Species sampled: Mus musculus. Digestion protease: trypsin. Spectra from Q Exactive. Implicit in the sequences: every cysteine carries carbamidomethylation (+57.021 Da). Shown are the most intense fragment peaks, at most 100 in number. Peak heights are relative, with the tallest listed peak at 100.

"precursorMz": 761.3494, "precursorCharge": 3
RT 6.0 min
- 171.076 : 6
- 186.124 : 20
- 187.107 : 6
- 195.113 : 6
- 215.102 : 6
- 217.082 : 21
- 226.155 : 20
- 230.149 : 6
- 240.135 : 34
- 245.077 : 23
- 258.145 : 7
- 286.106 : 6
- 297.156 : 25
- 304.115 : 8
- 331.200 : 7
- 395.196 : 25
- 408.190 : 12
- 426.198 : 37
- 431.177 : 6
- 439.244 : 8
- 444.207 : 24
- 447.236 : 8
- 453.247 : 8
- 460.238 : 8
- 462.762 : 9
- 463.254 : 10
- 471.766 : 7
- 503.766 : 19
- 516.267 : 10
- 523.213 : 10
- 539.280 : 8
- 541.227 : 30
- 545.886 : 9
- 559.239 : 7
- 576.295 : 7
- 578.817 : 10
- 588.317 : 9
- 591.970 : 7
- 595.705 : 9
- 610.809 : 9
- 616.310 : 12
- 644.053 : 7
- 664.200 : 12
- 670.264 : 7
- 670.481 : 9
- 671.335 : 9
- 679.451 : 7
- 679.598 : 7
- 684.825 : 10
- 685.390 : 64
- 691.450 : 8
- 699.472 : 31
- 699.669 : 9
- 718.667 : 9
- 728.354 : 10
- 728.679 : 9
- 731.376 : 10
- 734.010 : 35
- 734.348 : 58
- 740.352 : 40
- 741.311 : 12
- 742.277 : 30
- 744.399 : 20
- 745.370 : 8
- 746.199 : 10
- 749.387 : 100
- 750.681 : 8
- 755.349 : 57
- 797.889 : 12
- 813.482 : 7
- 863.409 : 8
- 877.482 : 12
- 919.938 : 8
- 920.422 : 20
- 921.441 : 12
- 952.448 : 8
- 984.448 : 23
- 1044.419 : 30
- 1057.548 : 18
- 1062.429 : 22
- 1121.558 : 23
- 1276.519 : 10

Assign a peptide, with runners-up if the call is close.
EGKEDEASTDVDEKPKETM(ox)K 0.98

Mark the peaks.
395.20	y3
749.39	y6
877.48	y7
439.24	y7^2
503.77	y8^2
1121.56	y9
610.81	y10^2
797.89	y14^2
919.94	y16^2
984.45	y17^2
444.21	b4
559.24	b5
1062.43	b10
1276.52	b12
230.15	y2-CH4SO
331.20	y3-CH4SO
460.24	y4-CH4SO
685.39	y6-CH4SO
731.38	y6-H2O
813.48	y7-CH4SO
471.77	y8-CH4SO^2
1057.55	y9-CH4SO
578.82	y10-CH4SO^2
952.45	y17-CH4SO^2
297.16	b3-H2O
426.20	b4-H2O
541.23	b5-H2O
670.26	b6-H2O
741.31	b7-H2O
742.28	b7-NH3
1044.42	b10-H2O
755.35	prec-H2O^3
186.12	internal GK
187.11	internal DV-CO
215.10	internal DV
217.08	internal TD
226.16	internal KP
240.14	internal KE-H2O
245.08	internal ED
258.15	internal KE
286.11	internal STD-H2O
304.12	internal STD
431.18	internal TDVD

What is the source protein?
Monocarboxylate transporter 1 (Slc16a1, P53986), residues 454 to 473.

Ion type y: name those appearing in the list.
y3, y6, y7, y8, y9, y10, y14, y16 and y17.